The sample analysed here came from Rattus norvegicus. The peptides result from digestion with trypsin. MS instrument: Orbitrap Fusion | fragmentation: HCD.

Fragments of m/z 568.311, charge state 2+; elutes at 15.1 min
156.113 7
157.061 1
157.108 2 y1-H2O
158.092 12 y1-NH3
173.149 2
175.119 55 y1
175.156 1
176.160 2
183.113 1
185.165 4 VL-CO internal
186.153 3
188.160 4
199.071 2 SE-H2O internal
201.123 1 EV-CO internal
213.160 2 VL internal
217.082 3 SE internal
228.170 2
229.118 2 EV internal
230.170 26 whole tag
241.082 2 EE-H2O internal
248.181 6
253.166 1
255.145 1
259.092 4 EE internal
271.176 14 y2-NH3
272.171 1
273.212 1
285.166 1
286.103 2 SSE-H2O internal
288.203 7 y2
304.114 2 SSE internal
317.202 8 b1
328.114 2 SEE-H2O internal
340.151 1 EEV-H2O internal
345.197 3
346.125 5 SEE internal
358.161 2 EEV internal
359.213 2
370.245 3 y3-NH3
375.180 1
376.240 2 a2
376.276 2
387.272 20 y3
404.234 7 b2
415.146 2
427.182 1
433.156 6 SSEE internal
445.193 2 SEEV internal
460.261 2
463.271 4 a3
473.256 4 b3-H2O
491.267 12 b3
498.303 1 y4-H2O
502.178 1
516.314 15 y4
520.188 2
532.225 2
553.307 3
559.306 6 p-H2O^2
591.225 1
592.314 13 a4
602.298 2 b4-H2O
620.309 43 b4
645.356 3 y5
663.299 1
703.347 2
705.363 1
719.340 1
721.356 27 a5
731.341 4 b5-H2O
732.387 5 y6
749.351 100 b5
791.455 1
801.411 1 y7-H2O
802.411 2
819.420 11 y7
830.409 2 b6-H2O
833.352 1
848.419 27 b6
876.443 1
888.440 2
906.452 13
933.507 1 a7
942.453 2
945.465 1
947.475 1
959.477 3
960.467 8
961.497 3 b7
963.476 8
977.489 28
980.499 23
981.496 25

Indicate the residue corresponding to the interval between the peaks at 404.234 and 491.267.
Between the peaks lies a gap of 87.033, matching serine (S), for which the residue mass is 87.032.

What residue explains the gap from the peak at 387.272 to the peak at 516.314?
The interval measures 129.042 and matches glutamate (E), residue mass 129.043.

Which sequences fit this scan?
* (tmt)-SSSEEVLR (0.99)

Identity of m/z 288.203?
The identity of the m/z 288.203 peak is y2: the last 2 residues (LR), charge 1+.

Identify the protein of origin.
Disheveled-associated activator of morphogenesis 1 (Daam1, A0A8I6GM04), residues 799 to 806.